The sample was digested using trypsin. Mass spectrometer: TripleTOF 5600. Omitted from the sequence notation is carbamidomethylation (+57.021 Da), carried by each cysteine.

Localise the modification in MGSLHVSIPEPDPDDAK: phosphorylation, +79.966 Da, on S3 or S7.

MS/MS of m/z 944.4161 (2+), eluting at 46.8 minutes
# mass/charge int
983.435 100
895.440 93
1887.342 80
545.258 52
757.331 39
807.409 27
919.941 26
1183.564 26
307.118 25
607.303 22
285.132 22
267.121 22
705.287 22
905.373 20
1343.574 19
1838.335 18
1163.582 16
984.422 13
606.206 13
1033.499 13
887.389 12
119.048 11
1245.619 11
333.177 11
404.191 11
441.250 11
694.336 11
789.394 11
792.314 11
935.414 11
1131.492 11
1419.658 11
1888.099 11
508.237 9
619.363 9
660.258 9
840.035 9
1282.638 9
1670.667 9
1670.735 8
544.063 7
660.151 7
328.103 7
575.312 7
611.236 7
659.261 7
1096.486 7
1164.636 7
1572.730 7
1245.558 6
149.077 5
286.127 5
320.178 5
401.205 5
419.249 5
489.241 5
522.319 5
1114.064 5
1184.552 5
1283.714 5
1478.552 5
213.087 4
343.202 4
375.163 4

The modification lies on S3, hence MGS(+79.97)LHVSIPEPDPDDAK. The ion evidence from b5 at 606.206, b6 at 705.287 and y11 at 1183.564 matches a modified S3 and not a modification on S7.

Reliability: high
Fragment ions: 333.177 is y3, 545.258 is y5, 757.331 is y7, 983.435 is y9, 1183.564 is y11, 1282.638 is y12, 1419.658 is y13, 606.206 is b5, 705.287 is b6, 792.314 is b7, 1131.492 is b10, 1343.574 is b12, 1670.667 is b15, 508.237 is b5-H3PO4, 607.303 is b6-H3PO4, 694.336 is b7-H3PO4, 807.409 is b8-H3PO4, 887.389 is b8-H2O, 984.422 is b9-H2O, 1033.499 is b10-H3PO4, 1572.730 is b15-H3PO4, 895.440 is precursor-H3PO4(2+), 935.414 is precursor-H2O(2+), 213.087 is internal-PD, 611.236 is internal-PDPDDA